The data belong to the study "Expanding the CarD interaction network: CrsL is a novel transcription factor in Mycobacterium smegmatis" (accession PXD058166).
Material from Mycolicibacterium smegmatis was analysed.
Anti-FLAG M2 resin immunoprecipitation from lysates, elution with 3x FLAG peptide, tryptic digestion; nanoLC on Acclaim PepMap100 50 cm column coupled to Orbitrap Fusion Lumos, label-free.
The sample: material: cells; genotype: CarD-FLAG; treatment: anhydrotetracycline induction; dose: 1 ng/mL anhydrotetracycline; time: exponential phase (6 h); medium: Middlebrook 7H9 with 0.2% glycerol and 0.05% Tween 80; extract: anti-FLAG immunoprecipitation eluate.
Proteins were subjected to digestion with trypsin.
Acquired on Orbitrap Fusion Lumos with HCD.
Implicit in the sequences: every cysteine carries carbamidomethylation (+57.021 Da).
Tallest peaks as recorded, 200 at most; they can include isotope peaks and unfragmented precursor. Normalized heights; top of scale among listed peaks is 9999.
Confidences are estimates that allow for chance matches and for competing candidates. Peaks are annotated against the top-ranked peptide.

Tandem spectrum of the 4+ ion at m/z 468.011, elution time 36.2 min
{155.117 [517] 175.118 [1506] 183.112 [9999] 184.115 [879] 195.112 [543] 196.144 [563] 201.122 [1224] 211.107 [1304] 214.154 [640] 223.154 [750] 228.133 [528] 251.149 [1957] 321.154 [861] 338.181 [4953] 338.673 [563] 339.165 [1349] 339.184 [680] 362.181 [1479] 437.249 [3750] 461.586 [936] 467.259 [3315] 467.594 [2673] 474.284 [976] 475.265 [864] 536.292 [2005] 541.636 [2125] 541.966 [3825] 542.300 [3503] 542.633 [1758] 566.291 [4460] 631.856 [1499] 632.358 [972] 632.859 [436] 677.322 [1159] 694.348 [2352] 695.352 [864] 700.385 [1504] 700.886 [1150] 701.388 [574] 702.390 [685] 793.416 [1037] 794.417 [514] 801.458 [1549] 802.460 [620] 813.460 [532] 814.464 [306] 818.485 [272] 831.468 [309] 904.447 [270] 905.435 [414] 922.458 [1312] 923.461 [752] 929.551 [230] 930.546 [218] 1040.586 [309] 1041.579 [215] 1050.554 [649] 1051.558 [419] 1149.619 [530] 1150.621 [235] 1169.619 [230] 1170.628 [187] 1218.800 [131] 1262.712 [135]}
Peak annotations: 175.118 (y1 +R); 338.181 (y2 +Y); 437.249 (y3 +V); 566.291 (y4 +E); 694.348 (y5 +Q); 793.416 (y6 +V); 922.458 (y7 +E); 1050.554 (y8 +K); 1149.619 (y9 +V); 1262.712 (y10 +L); 631.856 (y10^2); 700.385 (y11^2 +H); 474.284 (b8^2); 321.154 (y2-NH3); 677.322 (y5-NH3); 338.673 (y5-H2O^2); 904.447 (y7-H2O); 905.435 (y7-NH3); 211.107 (b2-H2O); 339.165 (b3-H2O); 702.390 (b6-H2O); 801.458 (b7-H2O); 929.551 (b8-H2O); 201.122 (a2); 223.154 (int. IH-CO); 228.133 (int. VQ); 251.149 (int. IH); 339.184 (y2 M+1); 632.358 (y10^2 M+1); 632.859 (y10^2 M+2); 695.352 (y5 M+1); 700.886 (y11^2 M+1); 701.388 (y11^2 M+2); 794.417 (y6 M+1); 802.460 (b7-H2O M+1); 923.461 (y7 M+1); 930.546 (b8-H2O M+1); 1051.558 (y8 M+1); 1150.621 (y9 M+1)
First choice: EVQIHLVKEVQEVYR (confident)
PTMs: none
Elemental formula: C84H137N23O25
Theoretical neutral mass: 1868.0156 Da
Explained intensity: 54%
Bonds covered: 11 of 14
Protein: DNA-directed RNA polymerase subunit beta' (rpoC, A0QS66)
Protein's organism: Mycolicibacterium smegmatis
Observed mass: 1868.015 Da
Residues whose order the peaks leave open: E1-I4